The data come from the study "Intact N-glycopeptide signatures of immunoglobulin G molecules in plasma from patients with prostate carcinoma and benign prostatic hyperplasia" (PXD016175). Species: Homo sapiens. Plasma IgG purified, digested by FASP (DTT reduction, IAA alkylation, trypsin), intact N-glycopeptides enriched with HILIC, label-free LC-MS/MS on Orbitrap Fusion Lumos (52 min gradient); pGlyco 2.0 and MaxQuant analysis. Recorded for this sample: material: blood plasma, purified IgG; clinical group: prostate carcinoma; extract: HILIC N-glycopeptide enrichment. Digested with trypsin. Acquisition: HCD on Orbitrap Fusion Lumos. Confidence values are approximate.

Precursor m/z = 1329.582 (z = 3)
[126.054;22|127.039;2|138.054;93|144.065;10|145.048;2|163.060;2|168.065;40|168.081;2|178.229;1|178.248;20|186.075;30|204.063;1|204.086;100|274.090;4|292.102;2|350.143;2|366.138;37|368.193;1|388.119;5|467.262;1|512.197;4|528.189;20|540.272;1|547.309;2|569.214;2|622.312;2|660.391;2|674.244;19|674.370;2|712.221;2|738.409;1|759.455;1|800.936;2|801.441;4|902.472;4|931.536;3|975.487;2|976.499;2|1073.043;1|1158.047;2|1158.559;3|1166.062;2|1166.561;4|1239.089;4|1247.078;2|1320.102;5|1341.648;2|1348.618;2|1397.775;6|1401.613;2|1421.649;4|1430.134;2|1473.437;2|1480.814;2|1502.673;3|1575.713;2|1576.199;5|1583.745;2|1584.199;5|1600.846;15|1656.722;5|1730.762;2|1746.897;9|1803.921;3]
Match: VPGN(HexNAc5Hex7Fuc1NeuAc1)VTAVLGETLK at M+2
Match probability: 0.90
Matched intensity: 68%
Taxon: Homo sapiens
Precursor neutral mass: 3985.724 Da (M+2 peak)
Residues whose order the peaks leave open: V1-N4, T6-A7, G10-K14
Marked peaks:
[126.054;22 <?>|127.039;2 <?>|138.054;93 <oxonium HexNAc fragment>|144.065;10 <oxonium HexNAc fragment>|145.048;2 <?>|163.060;2 <?>|168.065;40 <oxonium HexNAc-2H2O>|168.081;2 <?>|178.229;1 <?>|178.248;20 <?>|186.075;30 <oxonium HexNAc-H2O>|204.063;1 <?>|204.086;100 <oxonium HexNAc>|274.090;4 <oxonium NeuAc-H2O>|292.102;2 <oxonium NeuAc>|350.143;2 <?>|366.138;37 <oxonium HexHexNAc>|368.193;1 <b4>|388.119;5 <?>|467.262;1 <b5>|512.197;4 <oxonium HexHexNAcFuc>|528.189;20 <oxonium Hex2HexNAc>|540.272;1 <int. PGNVTA>|547.309;2 <y5>|569.214;2 <?>|622.312;2 <b7-17>|660.391;2 <y6>|674.244;19 <?>|674.370;2 <?>|712.221;2 <?>|738.409;1 <b8>|759.455;1 <y7>|800.936;2 <Y1^2>|801.441;4 <Y1^2 isotope>|902.472;4 <Y2^2>|931.536;3 <y9>|975.487;2 <?>|976.499;2 <?>|1073.043;1 <?>|1158.047;2 <?>|1158.559;3 <?>|1166.062;2 <?>|1166.561;4 <?>|1239.089;4 <?>|1247.078;2 <?>|1320.102;5 <?>|1341.648;2 <?>|1348.618;2 <?>|1397.775;6 <Y0>|1401.613;2 <?>|1421.649;4 <?>|1430.134;2 <?>|1473.437;2 <?>|1480.814;2 <?>|1502.673;3 <?>|1575.713;2 <?>|1576.199;5 <?>|1583.745;2 <?>|1584.199;5 <?>|1600.846;15 <?>|1656.722;5 <?>|1730.762;2 <?>|1746.897;9 <?>|1803.921;3 <?>]